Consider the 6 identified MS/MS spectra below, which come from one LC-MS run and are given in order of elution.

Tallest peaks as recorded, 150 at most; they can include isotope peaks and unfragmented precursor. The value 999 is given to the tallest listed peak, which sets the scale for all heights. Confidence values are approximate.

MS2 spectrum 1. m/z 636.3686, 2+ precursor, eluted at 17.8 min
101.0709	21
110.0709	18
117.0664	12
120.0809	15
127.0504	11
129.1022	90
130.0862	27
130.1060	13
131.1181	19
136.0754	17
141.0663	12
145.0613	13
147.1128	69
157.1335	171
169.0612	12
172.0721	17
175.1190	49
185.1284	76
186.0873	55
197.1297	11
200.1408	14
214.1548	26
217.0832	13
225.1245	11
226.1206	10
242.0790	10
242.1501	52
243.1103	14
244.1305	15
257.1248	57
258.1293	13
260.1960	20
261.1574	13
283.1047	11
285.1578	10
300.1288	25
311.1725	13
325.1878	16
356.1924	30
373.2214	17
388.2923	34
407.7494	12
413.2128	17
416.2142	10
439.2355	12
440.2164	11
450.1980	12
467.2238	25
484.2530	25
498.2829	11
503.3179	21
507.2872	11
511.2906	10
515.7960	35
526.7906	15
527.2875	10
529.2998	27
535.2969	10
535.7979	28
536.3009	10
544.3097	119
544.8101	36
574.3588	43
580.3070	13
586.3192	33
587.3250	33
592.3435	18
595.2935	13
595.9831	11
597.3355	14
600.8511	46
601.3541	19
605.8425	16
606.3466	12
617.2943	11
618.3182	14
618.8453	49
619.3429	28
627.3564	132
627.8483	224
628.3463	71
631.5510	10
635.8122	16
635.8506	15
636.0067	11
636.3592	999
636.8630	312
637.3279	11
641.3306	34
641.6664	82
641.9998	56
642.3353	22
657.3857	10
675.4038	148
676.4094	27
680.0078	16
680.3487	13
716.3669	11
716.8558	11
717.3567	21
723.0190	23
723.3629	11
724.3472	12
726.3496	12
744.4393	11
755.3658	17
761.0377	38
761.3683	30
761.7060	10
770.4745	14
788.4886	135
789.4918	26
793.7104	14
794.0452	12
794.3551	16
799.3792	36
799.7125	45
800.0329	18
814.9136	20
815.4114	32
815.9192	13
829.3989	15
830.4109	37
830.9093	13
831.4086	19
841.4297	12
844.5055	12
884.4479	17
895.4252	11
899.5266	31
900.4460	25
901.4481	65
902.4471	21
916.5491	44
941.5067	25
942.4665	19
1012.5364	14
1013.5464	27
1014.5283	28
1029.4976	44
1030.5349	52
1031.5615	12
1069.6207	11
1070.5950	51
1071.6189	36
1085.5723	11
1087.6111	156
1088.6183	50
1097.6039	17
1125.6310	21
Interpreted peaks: y1 (147.1128), y2 (260.1960), y3 (388.2923), y4 (503.3179), y5 (574.3588), y6 (675.4038), y7 (788.4886), y8 (916.5491), y9^2+ (515.7960), y10 (1087.6111), y10^2+ (544.3097), y11^2+ (600.8511), b2 (185.1284), b3 (242.1501), b4 (356.1924), b5 (484.2530), b6 (597.3355), b9 (884.4479), b10 (1012.5364), b11 (1125.6310), y1-H2O (129.1022), y1-NH3 (130.0862), y7-H2O (770.4745), y8-NH3 (899.5266), y9-NH3^2+ (507.2872), y10-NH3^2+ (535.7979), y11-NH3^2+ (592.3435), b5-NH3 (467.2238), b6-NH3 (580.3070), a2 (157.1335), a3 (214.1548), internal GN (172.0721), internal NQ (243.1103), internal DK (244.1305), internal LGN (285.1578), internal GNQ (300.1288), internal LGNQ (413.2128), internal TADK (416.2142), immonium Q (101.0709), y1-H2O M+1 (130.1060), y10-NH3^2+ M+1 (536.3009), y10^2+ M+1 (544.8101), y11^2+ M+1 (601.3541), y6 M+1 (676.4094), y7 M+1 (789.4918), y10 M+1 (1088.6183)
Peptide call: ALGNQLTADKIK (99%)
Mods: none
Error: -1.5 ppm
Cleavages seen: 11 of 11
Order not fixed by the main ion series: none

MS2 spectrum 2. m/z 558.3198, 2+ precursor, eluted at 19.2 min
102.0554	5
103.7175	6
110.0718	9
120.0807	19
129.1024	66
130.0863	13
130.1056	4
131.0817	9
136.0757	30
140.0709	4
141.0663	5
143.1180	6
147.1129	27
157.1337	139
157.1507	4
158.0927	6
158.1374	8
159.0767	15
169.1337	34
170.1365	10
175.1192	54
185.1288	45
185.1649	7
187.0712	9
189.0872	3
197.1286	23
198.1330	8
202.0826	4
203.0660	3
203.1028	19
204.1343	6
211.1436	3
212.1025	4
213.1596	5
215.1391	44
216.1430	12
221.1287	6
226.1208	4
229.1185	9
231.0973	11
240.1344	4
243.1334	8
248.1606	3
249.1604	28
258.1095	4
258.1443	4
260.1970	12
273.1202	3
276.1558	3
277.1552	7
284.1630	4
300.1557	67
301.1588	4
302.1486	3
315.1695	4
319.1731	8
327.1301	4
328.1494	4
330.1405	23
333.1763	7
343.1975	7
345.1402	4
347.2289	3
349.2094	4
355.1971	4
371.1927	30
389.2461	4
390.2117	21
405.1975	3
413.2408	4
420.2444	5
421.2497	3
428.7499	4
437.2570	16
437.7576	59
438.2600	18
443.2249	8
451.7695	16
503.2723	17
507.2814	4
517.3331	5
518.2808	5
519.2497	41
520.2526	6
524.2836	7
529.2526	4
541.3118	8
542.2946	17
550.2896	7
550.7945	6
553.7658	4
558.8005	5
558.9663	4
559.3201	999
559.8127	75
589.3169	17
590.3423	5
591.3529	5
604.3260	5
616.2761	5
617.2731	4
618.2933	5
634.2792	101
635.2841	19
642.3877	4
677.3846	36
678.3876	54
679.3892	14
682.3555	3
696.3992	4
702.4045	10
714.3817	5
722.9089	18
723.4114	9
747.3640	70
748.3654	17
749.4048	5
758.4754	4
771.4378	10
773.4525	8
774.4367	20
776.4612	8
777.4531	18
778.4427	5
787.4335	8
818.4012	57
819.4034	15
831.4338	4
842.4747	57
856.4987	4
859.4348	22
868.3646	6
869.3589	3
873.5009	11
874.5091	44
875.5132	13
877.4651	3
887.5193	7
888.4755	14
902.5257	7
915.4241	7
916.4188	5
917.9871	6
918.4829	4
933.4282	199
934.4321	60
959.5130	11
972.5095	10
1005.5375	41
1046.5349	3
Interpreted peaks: y1 (147.1129), y2 (248.1606), y3 (349.2094), y4 (420.2444), y6 (590.3423), y7 (677.3846), y8 (776.4612), y9 (873.5009), y9^2+ (437.2570), b2 (243.1334), b7 (696.3992), y1-H2O (129.1024), y1-NH3 (130.0863), y9-NH3^2+ (428.7499), b7-H2O (678.3876), a1 (102.0554), a2 (215.1391), y1-H2O M+1 (130.1056), a2 M+1 (216.1430), b7-H2O M+1 (679.3892)
Peptide call: EIPVSAVATTK (90%)
Mods: none
Error: +1.5 ppm
Cleavages seen: 8 of 10
Order not fixed by the main ion series: E1-I2, A6-V7
Likely co-fragmented peptide: AIDALDEAGSR (2+, m/z 559.28): y1 (175.1192), b2 (185.1288), b3 (300.1557), y3 (319.1731), b4 (371.1927), y4 (390.2117), y5 (519.2497), y6 (634.2792), y7 (747.3640), y8 (818.4012), y9 (933.4282)

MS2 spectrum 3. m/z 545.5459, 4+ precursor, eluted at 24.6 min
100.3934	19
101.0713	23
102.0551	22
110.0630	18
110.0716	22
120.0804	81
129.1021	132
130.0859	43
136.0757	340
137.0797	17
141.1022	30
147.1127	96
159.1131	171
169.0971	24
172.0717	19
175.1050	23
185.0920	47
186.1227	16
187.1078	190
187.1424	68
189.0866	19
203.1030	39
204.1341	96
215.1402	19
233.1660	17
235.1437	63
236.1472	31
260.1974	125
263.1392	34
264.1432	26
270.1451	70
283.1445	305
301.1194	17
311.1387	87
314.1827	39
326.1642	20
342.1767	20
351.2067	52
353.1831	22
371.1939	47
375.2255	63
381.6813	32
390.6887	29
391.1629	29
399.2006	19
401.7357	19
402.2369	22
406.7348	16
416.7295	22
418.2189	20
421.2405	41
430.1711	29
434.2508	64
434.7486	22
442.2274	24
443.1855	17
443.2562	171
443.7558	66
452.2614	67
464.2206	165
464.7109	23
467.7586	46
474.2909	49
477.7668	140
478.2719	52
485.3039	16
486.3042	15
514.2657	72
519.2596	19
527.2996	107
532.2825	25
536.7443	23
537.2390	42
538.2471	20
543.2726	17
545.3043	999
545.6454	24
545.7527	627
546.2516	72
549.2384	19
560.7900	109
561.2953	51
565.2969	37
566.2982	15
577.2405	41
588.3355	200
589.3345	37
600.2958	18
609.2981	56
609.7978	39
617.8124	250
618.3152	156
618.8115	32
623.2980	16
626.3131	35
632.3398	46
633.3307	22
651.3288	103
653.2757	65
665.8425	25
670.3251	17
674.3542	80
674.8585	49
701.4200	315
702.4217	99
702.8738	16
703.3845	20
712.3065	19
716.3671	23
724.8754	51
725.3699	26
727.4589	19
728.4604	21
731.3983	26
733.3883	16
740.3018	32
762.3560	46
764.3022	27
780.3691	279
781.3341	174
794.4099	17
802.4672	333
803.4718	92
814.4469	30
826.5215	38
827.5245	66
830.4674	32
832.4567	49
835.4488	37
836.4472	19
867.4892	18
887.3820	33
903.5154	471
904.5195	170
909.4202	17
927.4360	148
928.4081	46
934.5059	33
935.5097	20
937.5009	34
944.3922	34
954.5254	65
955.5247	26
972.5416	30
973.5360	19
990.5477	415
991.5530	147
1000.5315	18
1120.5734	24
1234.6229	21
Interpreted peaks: y1 (147.1127), y5 (565.2969), y7 (835.4488), y8 (934.5059), y8^2+ (467.7586), y9^2+ (532.2825), y10 (1120.5734), y10^2+ (560.7900), y11 (1234.6229), y11^2+ (617.8124), y12^2+ (674.3542), y13^2+ (724.8754), b5 (632.3398), b7 (832.4567), b7^2+ (416.7295), y1-H2O (129.1021), y1-NH3 (130.0859), y6-H2O (703.3845), y11-NH3^2+ (609.2981), y12-NH3^2+ (665.8425), y13-NH3^2+ (716.3671), b7-H2O (814.4469), internal NFE (391.1629), internal KNFE (519.2596), immonium E (102.0551), immonium F (120.0804), immonium Y (136.0757), immonium Y M+1 (137.0797), y10^2+ M+1 (561.2953), y5 M+1 (566.2982), y11-NH3^2+ M+1 (609.7978), y11^2+ M+1 (618.3152), y11^2+ M+2 (618.8115), y12^2+ M+1 (674.8585), y7 M+1 (836.4472), y8 M+1 (935.5097)
Peptide call: LKNFEVTINGEVNRPGTYK (99%)
Mods: none
Error: +5.1 ppm
Cleavages seen: 10 of 18
Order not fixed by the main ion series: L1-E5, N13-R14, P15-Y18
Likely co-fragmented peptide: YFEHYFGK (2+, m/z 545.76): y2 (204.1341), b2 (311.1387), y4 (514.2657), b4 (577.2405), y5 (651.3288), b5 (740.3018), y6 (780.3691), y7 (927.4360), b7 (944.3922)

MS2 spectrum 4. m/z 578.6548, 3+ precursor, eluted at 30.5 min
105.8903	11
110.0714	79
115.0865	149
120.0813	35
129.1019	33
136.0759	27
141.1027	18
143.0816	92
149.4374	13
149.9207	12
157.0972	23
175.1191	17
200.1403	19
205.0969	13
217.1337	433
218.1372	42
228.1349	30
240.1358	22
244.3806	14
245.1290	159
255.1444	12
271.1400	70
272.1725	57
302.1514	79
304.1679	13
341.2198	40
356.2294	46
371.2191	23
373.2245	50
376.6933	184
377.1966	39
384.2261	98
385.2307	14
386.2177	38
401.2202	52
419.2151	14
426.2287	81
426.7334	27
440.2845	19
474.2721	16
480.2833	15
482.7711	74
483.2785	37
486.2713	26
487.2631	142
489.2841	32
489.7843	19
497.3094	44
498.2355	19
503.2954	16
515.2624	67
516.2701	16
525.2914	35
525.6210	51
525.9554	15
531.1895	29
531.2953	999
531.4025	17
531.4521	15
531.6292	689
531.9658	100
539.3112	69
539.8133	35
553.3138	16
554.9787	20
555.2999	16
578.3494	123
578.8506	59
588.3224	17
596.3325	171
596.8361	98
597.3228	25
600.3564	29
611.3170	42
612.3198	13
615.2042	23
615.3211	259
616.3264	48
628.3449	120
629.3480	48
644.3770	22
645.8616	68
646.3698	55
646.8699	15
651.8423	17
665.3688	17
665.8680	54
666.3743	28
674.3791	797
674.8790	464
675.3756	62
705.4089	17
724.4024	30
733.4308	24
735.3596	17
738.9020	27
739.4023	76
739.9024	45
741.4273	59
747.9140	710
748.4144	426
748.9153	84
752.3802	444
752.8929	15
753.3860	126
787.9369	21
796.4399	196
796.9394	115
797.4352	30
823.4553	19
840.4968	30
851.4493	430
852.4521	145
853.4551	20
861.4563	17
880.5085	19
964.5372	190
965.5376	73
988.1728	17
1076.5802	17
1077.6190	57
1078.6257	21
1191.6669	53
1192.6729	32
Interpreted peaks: y1 (175.1191), y2 (272.1725), y3 (386.2177), y4 (487.2631), y5 (615.3211), y6 (752.3802), y6^2+ (376.6933), y7 (851.4493), y7^2+ (426.2287), y8 (964.5372), y8^2+ (482.7711), y9 (1077.6190), y9^2+ (539.3112), y10 (1191.6669), y10^2+ (596.3325), y12^2+ (674.3791), y13^2+ (747.9140), y14^2+ (796.4399), y14^3+ (531.2953), y15^3+ (554.9787), b2 (143.0816), b3 (240.1358), y2-NH3 (255.1444), y6-NH3 (735.3596), y12-H2O^2+ (665.3688), y13-H2O^2+ (738.9020), y13-NH3^2+ (739.4023), b13-H2O^2+ (665.8680), a2 (115.0865), internal GV-CO (129.1019), internal GV (157.0972), internal NL-CO (200.1403), internal FG (205.0969), internal PF-CO (217.1337), internal NL (228.1349), internal PF (245.1290), internal GVN (271.1400), internal PFG (302.1514), internal FGV (304.1679), internal NLI (341.2198), internal GVNL (384.2261), internal PFGV (401.2202), internal VNLI (440.2845), internal PFGVN (515.2624), internal PFGVNL (628.3449), immonium H (110.0714), immonium F (120.0813), internal PF-CO M+1 (218.1372), y6^2+ M+1 (377.1966), internal GVNL M+1 (385.2307), y7^2+ M+1 (426.7334), internal PFGVN M+1 (516.2701), y14^3+ M+1 (531.6292), y14^3+ M+2 (531.9658), y9^2+ M+1 (539.8133), y10^2+ M+1 (596.8361), y5 M+1 (616.3264), internal PFGVNL M+1 (629.3480), b13-H2O^2+ M+1 (666.3743), y12^2+ M+1 (674.8790), y12^2+ M+2 (675.3756), y13-NH3^2+ M+1 (739.9024), y13^2+ M+1 (748.4144), y13^2+ M+2 (748.9153), y6 M+1 (753.3860), y14^2+ M+1 (796.9394), y14^2+ M+2 (797.4352), y7 M+1 (852.4521), y7 M+2 (853.4551), y8 M+1 (965.5376), y9 M+1 (1078.6257), y10 M+1 (1192.6729)
Peptide call: AAPFGVNLIVHQTNPR (99%)
Mods: none
Error: +3.0 ppm
Cleavages seen: 14 of 15
Order not fixed by the main ion series: G5-V6

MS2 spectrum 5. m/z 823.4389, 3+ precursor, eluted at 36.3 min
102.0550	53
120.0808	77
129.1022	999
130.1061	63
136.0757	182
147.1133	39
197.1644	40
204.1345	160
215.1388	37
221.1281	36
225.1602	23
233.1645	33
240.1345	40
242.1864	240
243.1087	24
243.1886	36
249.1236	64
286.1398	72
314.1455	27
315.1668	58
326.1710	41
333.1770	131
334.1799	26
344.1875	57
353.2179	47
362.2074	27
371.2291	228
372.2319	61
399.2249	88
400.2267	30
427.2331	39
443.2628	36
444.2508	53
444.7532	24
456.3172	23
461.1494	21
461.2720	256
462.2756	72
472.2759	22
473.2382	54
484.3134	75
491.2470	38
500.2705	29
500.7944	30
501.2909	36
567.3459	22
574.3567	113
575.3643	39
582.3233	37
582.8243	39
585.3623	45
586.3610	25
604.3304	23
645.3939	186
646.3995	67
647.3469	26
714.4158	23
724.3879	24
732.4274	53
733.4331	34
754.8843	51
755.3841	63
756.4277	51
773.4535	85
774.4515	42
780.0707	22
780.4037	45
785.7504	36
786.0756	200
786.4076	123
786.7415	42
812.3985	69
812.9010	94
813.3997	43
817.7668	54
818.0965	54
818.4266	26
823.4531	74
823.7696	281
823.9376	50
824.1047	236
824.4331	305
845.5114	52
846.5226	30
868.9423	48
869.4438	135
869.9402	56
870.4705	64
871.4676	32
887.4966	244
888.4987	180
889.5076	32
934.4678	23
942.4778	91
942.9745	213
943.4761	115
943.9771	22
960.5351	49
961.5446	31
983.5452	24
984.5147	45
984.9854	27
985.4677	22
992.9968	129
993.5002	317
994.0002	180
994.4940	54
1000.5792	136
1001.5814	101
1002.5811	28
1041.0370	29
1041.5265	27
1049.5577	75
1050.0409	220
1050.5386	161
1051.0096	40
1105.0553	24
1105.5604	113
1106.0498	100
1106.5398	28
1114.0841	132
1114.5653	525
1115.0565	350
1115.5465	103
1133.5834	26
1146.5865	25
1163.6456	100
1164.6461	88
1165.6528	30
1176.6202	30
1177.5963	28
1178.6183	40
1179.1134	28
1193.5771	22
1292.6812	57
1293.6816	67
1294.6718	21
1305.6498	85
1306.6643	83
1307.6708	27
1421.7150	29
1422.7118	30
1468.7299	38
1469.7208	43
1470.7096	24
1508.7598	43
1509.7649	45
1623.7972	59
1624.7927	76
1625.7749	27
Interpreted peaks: y1 (147.1133), y2 (204.1345), y3 (333.1770), y4 (461.2720), y5 (574.3567), y6 (645.3939), y7 (773.4535), y8 (887.4966), y8^2+ (444.2508), y9 (1000.5792), y9^2+ (500.7944), y10 (1163.6456), y10^2+ (582.3233), y11 (1292.6812), y12 (1421.7150), y13 (1508.7598), y13^2+ (754.8843), y14 (1623.7972), y14^2+ (812.3985), y15^2+ (868.9423), y16^2+ (942.4778), y17^2+ (992.9968), b2 (242.1864), b3 (371.2291), b4 (484.3134), b5 (585.3623), b6 (732.4274), b7 (845.5114), b8 (960.5351), b10 (1176.6202), b11 (1305.6498), b12 (1468.7299), y1-H2O (129.1022), y3-H2O (315.1668), y4-H2O (443.2628), y7-NH3 (756.4277), y8-NH3 (870.4705), y9-NH3 (983.5452), y18-NH3^2+ (1041.0370), y19-H2O^2+ (1105.0553), y19-NH3^2+ (1105.5604), b2-NH3 (225.1602), b3-H2O (353.2179), b5-H2O (567.3459), b6-H2O (714.4158), a4 (456.3172), precursor-NH3^3+ (817.7668), internal LT (215.1388), internal TF-CO (221.1281), internal NQ (243.1087), internal TF (249.1236), internal NQA (314.1455), internal LTF (362.2074), internal LNQA (427.2331), internal DSEE (461.1494), internal KELT (472.2759), internal ELTF (491.2470), immonium E (102.0550), immonium F (120.0808), immonium Y (136.0757), y1-H2O M+1 (130.1061), b2 M+1 (243.1886), y3 M+1 (334.1799), b3 M+1 (372.2319), y8^2+ M+1 (444.7532), y4 M+1 (462.2756), y5 M+1 (575.3643), y10^2+ M+1 (582.8243), b5 M+1 (586.3610), y6 M+1 (646.3995), b6 M+1 (733.4331), y13^2+ M+1 (755.3841), y7 M+1 (774.4515), y14^2+ M+1 (812.9010), y14^2+ M+2 (813.3997), precursor-NH3^3+ M+1 (818.0965), precursor-NH3^3+ M+2 (818.4266), y8-NH3 M+1 (871.4676), y8 M+1 (888.4987), y8 M+2 (889.5076), b8 M+1 (961.5446), y9 M+1 (1001.5814), y9 M+2 (1002.5811), y10 M+1 (1164.6461), y10 M+2 (1165.6528), y11 M+1 (1293.6816), b11 M+1 (1306.6643), b11 M+2 (1307.6708), y12 M+1 (1422.7118), b12 M+1 (1469.7208), y13 M+1 (1509.7649), y14 M+1 (1624.7927)
Peptide call: LKELTFIDSEEYLNQAIKEGK (99%)
Mods: none
Error: +4.1 ppm
Cleavages seen: 19 of 20
Order not fixed by the main ion series: L1-K2

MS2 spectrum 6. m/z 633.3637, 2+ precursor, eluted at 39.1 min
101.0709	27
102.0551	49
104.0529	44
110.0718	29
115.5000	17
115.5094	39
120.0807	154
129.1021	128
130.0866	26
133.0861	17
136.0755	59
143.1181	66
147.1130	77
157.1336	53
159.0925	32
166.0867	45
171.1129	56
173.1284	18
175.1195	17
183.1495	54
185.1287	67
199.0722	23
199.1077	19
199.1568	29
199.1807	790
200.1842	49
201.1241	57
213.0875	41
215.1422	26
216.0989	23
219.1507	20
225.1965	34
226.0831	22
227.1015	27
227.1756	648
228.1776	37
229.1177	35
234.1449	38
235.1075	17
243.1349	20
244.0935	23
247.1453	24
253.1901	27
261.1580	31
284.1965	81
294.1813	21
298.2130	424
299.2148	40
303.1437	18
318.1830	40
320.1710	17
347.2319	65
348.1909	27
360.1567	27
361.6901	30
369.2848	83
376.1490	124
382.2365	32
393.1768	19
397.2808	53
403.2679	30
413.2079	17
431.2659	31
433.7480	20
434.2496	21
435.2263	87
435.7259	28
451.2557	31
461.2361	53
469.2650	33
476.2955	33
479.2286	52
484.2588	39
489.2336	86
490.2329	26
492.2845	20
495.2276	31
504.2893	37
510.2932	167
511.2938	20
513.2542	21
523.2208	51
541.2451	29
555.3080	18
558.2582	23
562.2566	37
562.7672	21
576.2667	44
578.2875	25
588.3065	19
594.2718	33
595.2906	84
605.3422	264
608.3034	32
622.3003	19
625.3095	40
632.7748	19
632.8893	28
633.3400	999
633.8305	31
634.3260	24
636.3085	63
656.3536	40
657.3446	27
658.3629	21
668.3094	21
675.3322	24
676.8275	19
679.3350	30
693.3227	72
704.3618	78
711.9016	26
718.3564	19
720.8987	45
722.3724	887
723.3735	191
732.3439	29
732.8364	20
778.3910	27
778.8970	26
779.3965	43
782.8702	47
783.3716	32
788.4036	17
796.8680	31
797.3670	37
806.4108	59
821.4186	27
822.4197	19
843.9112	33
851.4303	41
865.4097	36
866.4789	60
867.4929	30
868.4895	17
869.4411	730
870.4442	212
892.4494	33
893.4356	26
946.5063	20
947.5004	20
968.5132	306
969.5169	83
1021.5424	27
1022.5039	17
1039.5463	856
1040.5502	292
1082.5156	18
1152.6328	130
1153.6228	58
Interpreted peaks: y1 (147.1130), y2 (234.1449), y3 (347.2319), y4 (510.2932), y6 (722.3724), y6^2+ (361.6901), y7 (869.4411), y7^2+ (435.2263), y8 (968.5132), y9 (1039.5463), y10 (1152.6328), b2 (227.1756), b3 (298.2130), b4 (397.2808), y1-H2O (129.1021), y1-NH3 (130.0866), y4-H2O (492.2845), y6-H2O (704.3618), y7-H2O (851.4303), y9-H2O (1021.5424), a2 (199.1807), a4 (369.2848), internal AV-CO (143.1181), internal LA-CO (157.1336), internal AV (171.1129), internal LS-CO (173.1284), internal LA (185.1287), internal LS (201.1241), internal PD (213.0875), internal VF-CO (219.1507), internal VF (247.1453), internal LAV (284.1965), internal AVF (318.1830), internal FPD (360.1567), internal PDY (376.1490), internal LAVF (431.2659), internal PDYL (489.2336), internal FPDY (523.2208), internal PDYLS (576.2667), immonium F (120.0807), immonium Y (136.0755), a2 M+1 (200.1842), b2 M+1 (228.1776), b3 M+1 (299.2148), y7^2+ M+1 (435.7259), internal PDYL M+1 (490.2329), y4 M+1 (511.2938), y6 M+1 (723.3735), y7 M+1 (870.4442), y8 M+1 (969.5169), y9 M+1 (1040.5502)
Peptide call: ILAVFPDYLSK (99%)
Mods: none
Error: +4.8 ppm
Cleavages seen: 9 of 10
Order not fixed by the main ion series: P6-D7

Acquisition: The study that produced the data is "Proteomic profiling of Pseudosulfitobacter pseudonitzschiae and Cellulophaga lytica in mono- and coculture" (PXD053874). Species listed for the study: Cellulophaga lytica and Pseudosulfitobacter pseudonitzschiae. Cells harvested from RMAR agar plates, lysed in SDS/DTT buffer by sonication, digested using protein aggregation capture on microparticles; nano-LC (nLC1000) Orbitrap Exploris 480 data-dependent MS/MS, label-free quantification with MaxQuant. The sample: material: cells from agar colonies; medium: RMAR agar (1.2% agar). Proteins were subjected to digestion with trypsin. For these measurements the instrument was Orbitrap Exploris 480 and fragmentation was done by HCD.